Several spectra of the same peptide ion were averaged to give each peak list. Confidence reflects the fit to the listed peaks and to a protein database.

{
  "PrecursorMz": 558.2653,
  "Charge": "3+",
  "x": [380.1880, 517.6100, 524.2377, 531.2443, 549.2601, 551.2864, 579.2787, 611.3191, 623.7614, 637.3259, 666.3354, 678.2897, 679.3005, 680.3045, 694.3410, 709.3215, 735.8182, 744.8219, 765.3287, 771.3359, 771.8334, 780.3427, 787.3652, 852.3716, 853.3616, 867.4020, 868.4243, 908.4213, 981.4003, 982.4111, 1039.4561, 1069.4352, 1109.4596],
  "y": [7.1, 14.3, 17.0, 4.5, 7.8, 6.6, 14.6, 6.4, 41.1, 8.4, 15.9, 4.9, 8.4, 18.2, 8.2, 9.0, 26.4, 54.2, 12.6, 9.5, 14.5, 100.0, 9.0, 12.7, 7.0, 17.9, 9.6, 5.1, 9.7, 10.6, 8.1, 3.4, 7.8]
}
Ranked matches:
1. LAELHQESSEEWSK (firm)
Monoisotopic mass: 1671.7740 Da
Explained intensity: 69%
Fragment annotation:
ion	m/z
ELH internal	380.1880
y4-H2O+	531.2443
y4+	549.2601
y10++	623.7614
y5+	678.2897
y11++	680.3045
y12-H2O++	735.8182
y12++	744.8219
y6+	765.3287
y13-H2O++	771.3359
y13-NH3++	771.8334
y13++	780.3427
y7+	852.3716
y7+ iso1	853.3616
b8+	908.4213
y8+	981.4003
y8+ iso1	982.4111
y9+	1109.4596

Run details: Species: Zea mays. Spectra were acquired by CID fragmentation.